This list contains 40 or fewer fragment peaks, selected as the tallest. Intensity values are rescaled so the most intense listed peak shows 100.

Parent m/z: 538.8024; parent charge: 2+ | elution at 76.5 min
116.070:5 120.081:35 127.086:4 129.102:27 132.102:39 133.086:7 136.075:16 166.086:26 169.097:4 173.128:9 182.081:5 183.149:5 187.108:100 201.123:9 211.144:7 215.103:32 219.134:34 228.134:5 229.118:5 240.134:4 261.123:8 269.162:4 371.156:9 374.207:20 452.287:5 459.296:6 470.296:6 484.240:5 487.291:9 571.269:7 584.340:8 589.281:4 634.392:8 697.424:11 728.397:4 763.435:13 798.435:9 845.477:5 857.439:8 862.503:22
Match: DVVEKLNLF
How sure: 0.99
Other candidates: none found
Chemical formula: C50H81N11O15
Calculated monoisotopic mass: 1075.5914 Da
Bond coverage: 5 of 8
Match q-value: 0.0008
Protein match: Sorting nexin-8 (SNX8, Q9Y5X2)
Position in protein: 312-320
Organism: Homo sapiens
Observed mass: 1075.590 Da
Marked peaks:
ion	m/z
a2	187.108
immonium F	120.081
b2	215.103
y1	166.086
y7	862.503
y6	763.435
b7	798.435
internal-VE-28	201.123
y5	634.392
internal-VEKL	470.296
y7-17	845.477
internal-VE	229.118
internal-LN	228.134

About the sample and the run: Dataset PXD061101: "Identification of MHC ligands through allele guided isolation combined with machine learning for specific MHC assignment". Sample organism: Homo sapiens. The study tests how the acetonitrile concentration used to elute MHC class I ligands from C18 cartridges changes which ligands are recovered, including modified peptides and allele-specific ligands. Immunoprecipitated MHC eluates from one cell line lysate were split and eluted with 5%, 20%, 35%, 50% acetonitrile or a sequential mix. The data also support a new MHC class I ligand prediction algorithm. Sample conditions: strain: LP-1; material: cell line MHC class I immunopeptides; extract: 35% acetonitrile C18 elution. Peptides analyzed as is, no protease digest. For these measurements the instrument was Q Exactive and fragmentation was done by HCD.